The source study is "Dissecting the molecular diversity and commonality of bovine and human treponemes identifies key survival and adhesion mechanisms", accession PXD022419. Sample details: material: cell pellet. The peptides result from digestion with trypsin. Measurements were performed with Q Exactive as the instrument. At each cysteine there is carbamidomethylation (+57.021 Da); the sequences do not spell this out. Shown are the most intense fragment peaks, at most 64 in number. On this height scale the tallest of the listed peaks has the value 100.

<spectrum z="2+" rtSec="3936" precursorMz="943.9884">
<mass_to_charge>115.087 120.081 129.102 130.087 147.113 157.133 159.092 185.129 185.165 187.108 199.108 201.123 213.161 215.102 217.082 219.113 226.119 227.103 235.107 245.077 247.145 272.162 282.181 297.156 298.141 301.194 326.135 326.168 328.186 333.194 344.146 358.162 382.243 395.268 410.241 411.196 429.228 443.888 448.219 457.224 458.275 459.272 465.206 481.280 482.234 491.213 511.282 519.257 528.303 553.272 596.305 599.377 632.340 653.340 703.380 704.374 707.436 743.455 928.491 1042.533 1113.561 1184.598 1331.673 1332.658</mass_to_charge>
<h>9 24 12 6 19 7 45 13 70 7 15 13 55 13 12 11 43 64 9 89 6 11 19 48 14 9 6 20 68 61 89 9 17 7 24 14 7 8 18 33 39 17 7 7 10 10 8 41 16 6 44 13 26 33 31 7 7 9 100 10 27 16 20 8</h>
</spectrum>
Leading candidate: LVDEVFAANPQAIADWK
Estimated confidence: 0.99
Close rivals: none found
Mods: none
Chemical formula: C87H131N21O26
Explained intensity: 73%
Backbone bonds with an ion: 13 of 16
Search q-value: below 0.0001
Source protein: Aspartyl/glutamyl-tRNA(Asn/Gln) amidotransferase subunit B (gatB, A0AA87TEE4)
Position in protein: 437-453
Precursor neutral mass: 1885.962 Da
Explained peaks:
- 120.081: F immonium
- 129.102: y1-H2O
- 130.087: y1-NH3
- 147.113: y1
- 157.133: internal-AI-CO
- 159.092: W immonium
- 185.129: internal-AI
- 185.165: a2
- 187.108: internal-VD-CO
- 213.161: b2
- 215.102: internal-VD
- 217.082: internal-DE-CO
- 219.113: internal-FA
- 226.119: internal-PQ
- 245.077: internal-DE
- 247.145: internal-VF
- 297.156: internal-PQA
- 326.135: internal-VDE-H2O
- 328.186: b3
- 333.194: y2
- 344.146: internal-VDE
- 410.241: internal-PQAI
- 411.196: internal-ANPQ
- 448.219: y3
- 457.224: b4
- 481.280: internal-PQAIA
- 491.213: internal-DEVF
- 519.257: y4
- 596.305: internal-PQAIAD
- 632.340: y5
- 703.380: y6
- 928.491: y8
- 1042.533: y9
- 1113.561: y10
- 1184.598: b11
- 1331.673: y12